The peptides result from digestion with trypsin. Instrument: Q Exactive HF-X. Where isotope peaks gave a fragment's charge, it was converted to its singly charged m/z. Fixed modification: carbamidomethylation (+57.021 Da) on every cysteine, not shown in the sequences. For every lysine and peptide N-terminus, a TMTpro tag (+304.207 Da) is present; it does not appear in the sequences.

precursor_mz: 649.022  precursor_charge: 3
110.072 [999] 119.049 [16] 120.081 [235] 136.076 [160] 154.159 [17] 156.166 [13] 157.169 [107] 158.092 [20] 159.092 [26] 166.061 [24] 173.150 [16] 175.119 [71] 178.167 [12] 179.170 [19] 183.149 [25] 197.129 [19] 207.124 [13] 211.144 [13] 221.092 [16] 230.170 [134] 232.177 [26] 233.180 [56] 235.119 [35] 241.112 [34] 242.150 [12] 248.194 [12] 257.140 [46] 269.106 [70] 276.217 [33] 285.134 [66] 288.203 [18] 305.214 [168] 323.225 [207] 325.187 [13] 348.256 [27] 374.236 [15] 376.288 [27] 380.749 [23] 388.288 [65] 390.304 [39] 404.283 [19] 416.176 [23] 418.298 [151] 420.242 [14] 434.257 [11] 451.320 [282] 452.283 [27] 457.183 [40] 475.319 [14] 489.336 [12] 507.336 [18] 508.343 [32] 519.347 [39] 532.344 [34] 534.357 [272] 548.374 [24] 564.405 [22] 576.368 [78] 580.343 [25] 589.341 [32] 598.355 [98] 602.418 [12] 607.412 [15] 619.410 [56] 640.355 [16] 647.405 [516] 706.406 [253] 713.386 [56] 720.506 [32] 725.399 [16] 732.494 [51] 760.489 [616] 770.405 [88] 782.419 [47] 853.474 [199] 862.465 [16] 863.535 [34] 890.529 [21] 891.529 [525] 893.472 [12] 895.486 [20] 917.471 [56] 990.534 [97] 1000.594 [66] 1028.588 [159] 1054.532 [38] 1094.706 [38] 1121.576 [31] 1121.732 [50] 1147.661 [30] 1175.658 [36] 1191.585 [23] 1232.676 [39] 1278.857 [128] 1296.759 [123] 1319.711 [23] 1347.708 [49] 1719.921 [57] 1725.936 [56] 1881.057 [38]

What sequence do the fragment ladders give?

Precursor m/z 649.022 at 3+ works out to 1944.044 Da neutral mass.

y fragments, read from the C-terminus, starting with one water and one proton (19.018):
y1 451.320: +432.302 = K(+304.21)
y2 598.355: +147.035 = M(+15.99)
y3 713.386: +115.031 = perhaps D
y4 770.405: +57.019 = G
y5 917.471: +147.066 = F
y6 1054.532: +137.061 = H
Step from the final y ion to the whole peptide (MH+): 890.52 = a stretch that the mass alone does not identify

b-ion ladder, read starting at the N-terminus, from a single proton (1.007):
b1 418.298: +417.291 = L/I with the terminal +304.21
b2 519.347: +101.049 = T
b3 576.368: +57.021 = G
b4 647.405: +71.037 = A
b5 760.489: +113.084 = L/I
b6 891.529: +131.040 = M
b7 1028.588: +137.059 = H
b8 1175.658: +147.070 = F
b9 1232.676: +57.018 = G
b10 1347.708: +115.032 = perhaps D
What remains between the final b ion and the whole peptide (MH+, less water)? 579.33 = a mass that would fit K(+304.21) + M(+15.99)

Reading, N- to C-terminus: LTGALMHFG{115.032}M[Oxidation]K (unresolved stretches are given as masses). Any L could be I.

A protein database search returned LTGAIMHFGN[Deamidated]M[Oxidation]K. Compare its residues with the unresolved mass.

N[Deamidated] accounts for the 115.032 gap (calc. 115.027).
The peptide's calculated mass is 1944.046 Da.

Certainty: 99%
What each peak is: y1 451.32, y2 598.36, y3 713.39, y4 770.41, y5 917.47, y6 1054.53, b1 418.30, b2 519.35, b3 576.37, b4 647.41, b5 760.49, b6 891.53, b7 1028.59, b8 1175.66, b9 1232.68, b10 1347.71, y2-CH4SO 534.36, y2-H2O 580.34, y4-CH4SO 706.41, y5-CH4SO 853.47, y6-CH4SO 990.53, y7-CH4SO 1121.58, a1 390.30, a3 548.37, a4 619.41, a5 732.49, a6 863.54, a7 1000.59, a8 1147.66, a10 1319.71, internal-MH-CO 241.11, internal-GAI 242.15, internal-HF-CO 257.14, internal-MH 269.11, internal-HF 285.13, internal-MHF 416.18, internal-HFGN[Deamidated] 457.18, H immonium 110.07, F immonium 120.08, tag ion 305.21